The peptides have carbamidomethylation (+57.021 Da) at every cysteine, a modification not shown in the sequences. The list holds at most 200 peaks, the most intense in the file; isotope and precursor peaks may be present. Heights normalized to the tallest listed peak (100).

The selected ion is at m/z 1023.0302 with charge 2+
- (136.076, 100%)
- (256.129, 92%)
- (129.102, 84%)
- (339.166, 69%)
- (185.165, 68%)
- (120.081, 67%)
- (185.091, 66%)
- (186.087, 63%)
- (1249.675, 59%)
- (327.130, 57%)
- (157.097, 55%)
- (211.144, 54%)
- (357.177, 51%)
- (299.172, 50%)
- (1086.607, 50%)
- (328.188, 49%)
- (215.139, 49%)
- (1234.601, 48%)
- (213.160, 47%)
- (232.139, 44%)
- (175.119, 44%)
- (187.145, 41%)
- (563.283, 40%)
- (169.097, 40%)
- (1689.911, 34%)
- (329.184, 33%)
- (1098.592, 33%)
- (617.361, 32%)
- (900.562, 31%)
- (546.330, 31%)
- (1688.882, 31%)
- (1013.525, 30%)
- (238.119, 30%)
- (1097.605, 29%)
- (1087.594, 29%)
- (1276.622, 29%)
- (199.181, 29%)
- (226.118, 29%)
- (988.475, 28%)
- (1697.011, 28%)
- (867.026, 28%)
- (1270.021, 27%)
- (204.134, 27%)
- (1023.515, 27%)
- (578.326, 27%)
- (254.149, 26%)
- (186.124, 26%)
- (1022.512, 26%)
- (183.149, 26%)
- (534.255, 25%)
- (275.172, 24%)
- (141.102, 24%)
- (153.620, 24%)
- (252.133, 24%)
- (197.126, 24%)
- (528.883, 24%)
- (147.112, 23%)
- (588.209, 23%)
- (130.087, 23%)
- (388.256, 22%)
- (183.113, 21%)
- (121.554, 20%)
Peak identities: 147.112 y1 +K, 204.134 y2 +G, 275.172 y3 +A, 388.256 y4 +L, 546.330 y6 +SA, 617.361 y7 +A, 900.562 y10 +ALV, 1086.607 y12 +AD, 1249.675 y13 +Y, 1688.882 y17, 185.091 b2 +SP, 256.129 b3 +A, 357.177 b4 +T, 129.102 y1-H2O, 130.087 y1-NH3, 186.124 y2-H2O, 238.119 b3-H2O, 339.166 b4-H2O, 157.097 a2, 329.184 a4, 327.130 int PDN, 136.076 imm Y
Hits:
* SPATPDNLYADALVASALAGK [99%]
PTMs: none
Chemical formula: C90H145N23O31
Monoisotopic mass: 2044.0477 Da
Mass error: -0.9 ppm
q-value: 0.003
Observed mass: 2044.046 Da
Residues the ladder does not order: S1-P2, P5-L8, A10-D11, A12-V14, S16-A17

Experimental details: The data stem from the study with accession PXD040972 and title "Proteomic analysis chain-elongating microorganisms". A chain-elongating enrichment culture dominated by Clostridium kluyveri was grown in batch bioreactors with ethanol as the only substrate (or with added acetate or butyrate) to test whether the catabolic stoichiometry shifts, for example to direct ethanol-to-hexanoate conversion. Whole-cell shotgun proteomics compared biomass from the inoculum with samples taken at the start of later metabolic phases of the ethanol-only batch, each injected in technical replicate. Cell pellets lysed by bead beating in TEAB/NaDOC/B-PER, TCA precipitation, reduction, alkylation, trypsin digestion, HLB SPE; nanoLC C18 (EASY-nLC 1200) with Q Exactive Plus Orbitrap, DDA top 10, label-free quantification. Sample details: organism: Clostridium kluyveri-dominated enrichment culture; material: cell pellet; medium: mineral medium. Proteins were digested with trypsin. Which fragmentation method? HCD.